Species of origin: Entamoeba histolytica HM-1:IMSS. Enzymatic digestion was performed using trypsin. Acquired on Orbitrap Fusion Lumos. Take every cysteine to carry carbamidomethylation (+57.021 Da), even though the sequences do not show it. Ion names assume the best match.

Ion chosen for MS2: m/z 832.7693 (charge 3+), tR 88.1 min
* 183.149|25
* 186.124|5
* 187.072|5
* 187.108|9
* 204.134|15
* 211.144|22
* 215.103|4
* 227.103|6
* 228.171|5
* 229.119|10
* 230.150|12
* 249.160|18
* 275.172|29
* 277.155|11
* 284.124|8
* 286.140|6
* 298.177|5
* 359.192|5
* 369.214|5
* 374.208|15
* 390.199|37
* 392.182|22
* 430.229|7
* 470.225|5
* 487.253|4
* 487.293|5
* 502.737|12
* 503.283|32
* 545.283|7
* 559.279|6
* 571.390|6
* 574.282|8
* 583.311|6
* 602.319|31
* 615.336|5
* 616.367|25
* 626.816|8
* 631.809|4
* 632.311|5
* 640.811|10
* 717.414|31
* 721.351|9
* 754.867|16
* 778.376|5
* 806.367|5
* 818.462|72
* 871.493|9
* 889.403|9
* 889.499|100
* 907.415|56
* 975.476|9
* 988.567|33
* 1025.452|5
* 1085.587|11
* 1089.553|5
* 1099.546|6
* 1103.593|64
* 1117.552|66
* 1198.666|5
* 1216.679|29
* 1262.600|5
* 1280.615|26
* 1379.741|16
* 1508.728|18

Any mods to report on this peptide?
No, none.

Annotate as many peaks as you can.
204.13  y2+
275.17  y3+
390.20  y4+
503.28  y5+
616.37  y6+
717.41  y7+
818.46  y8+
889.50  y9+
988.57  y10+
1103.59  y11+
1216.68  y12+
1379.74  y13+
230.15  b2+
359.19  b3+
430.23  b4+
487.25  b5+
574.28  b6+
721.35  b7+
778.38  b8+
907.42  b9+
502.74  b10++
1117.55  b11+
559.28  b11++
1280.62  b12+
640.81  b12++
1508.73  b14+
754.87  b14++
186.12  y2-H2O+
187.11  y2-NH3+
871.49  y9-H2O+
1085.59  y11-H2O+
1198.67  y12-H2O+
470.23  b5-NH3+
889.40  b9-H2O+
1099.55  b11-H2O+
1262.60  b12-H2O+
631.81  b12-H2O++
1089.55  a11+
183.15  internal PL-CO
187.07  internal GE
211.14  internal PL
215.10  internal DV
227.10  internal EP
229.12  internal LD
249.16  internal LY-CO
277.16  internal LY
284.12  internal GEP
286.14  internal DVA
374.21  internal PLY
392.18  internal YLD
487.29  internal PLYL
602.32  internal PLYLD
632.31  b12-H2O++ iso1

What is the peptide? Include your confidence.
TKEAGSFGEPLYLDVATTLLDAGK
Match confidence: high